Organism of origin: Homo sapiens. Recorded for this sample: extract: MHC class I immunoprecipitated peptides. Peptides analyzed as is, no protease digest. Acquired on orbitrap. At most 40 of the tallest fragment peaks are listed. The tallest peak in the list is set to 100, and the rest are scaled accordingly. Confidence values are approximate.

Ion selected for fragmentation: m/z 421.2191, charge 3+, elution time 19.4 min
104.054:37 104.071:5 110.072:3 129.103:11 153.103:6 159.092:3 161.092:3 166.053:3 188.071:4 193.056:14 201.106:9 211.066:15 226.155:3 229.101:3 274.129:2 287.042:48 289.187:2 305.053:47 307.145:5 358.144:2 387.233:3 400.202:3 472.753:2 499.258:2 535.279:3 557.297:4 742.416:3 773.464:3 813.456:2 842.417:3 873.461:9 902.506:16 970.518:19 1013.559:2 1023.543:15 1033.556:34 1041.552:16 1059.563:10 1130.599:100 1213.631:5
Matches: {"MPMEERKAKAA": "near certain, 99%"}
Molecular formula: C52H92N16O16S2
Theoretical neutral mass: 1260.6319 Da
Intensity explained: 44%
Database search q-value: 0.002
Source protein: Protein SDA1 homolog (SDAD1, Q9NVU7)
Position in protein: 533-543
Species: Homo sapiens
Measured neutral mass: 1260.635 Da
Stretches of unproven order: E5-A8
Peak assignments:
161.092,y2
289.187,y3
773.464,y7
387.233,y7^2+
902.506,y8
1033.556,y9
1130.599,y10
229.101,b2
201.106,a2
358.144,int PME
104.054,imm M